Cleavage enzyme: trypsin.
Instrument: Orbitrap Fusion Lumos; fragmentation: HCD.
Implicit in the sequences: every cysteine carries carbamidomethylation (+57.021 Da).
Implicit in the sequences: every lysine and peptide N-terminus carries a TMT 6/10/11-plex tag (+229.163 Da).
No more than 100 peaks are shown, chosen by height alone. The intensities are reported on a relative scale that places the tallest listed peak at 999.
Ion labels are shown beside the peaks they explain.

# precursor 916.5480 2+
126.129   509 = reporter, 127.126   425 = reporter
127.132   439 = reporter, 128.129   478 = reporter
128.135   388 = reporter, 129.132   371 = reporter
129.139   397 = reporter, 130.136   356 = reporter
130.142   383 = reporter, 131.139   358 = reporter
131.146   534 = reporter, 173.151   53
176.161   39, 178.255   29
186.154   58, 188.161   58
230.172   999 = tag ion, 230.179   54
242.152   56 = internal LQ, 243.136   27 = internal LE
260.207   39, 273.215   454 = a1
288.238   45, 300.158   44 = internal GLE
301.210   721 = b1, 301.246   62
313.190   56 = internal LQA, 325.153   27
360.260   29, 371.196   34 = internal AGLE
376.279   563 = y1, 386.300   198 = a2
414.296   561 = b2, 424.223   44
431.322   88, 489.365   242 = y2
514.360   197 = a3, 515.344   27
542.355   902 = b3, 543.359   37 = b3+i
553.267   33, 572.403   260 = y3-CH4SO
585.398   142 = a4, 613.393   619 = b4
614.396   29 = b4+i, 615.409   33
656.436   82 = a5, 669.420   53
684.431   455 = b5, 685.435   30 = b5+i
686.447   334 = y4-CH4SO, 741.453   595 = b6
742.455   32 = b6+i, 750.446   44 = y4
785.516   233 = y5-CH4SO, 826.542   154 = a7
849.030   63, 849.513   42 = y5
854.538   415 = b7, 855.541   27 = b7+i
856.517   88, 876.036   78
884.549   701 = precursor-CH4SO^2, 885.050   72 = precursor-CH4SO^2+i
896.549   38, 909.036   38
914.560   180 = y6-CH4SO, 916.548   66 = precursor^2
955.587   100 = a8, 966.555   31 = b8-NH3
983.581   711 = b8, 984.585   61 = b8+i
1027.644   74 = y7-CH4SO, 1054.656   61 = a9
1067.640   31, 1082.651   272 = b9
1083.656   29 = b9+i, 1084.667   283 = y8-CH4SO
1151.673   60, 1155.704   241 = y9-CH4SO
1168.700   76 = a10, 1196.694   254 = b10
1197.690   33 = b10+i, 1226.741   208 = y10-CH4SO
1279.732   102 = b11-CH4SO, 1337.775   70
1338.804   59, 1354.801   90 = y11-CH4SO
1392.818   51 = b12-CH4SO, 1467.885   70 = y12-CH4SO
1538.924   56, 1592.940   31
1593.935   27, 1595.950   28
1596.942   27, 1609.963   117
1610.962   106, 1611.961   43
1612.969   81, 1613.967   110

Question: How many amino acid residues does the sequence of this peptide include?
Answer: 13 residues.

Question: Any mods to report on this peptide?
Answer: Yes, the peptide has oxidation on M11.

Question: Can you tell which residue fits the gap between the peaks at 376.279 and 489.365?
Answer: The observed gap, 113.086, agrees with the residue mass of leucine or isoleucine (L/I), 113.084.

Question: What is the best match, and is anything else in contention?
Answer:
- ALQAAGLEVNM(ox)IK: 99%

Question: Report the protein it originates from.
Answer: Small ribosomal subunit protein uS11 (rpsK, B8G1Z2), residues 99 to 111.

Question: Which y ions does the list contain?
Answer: y1, y2, y4 and y5.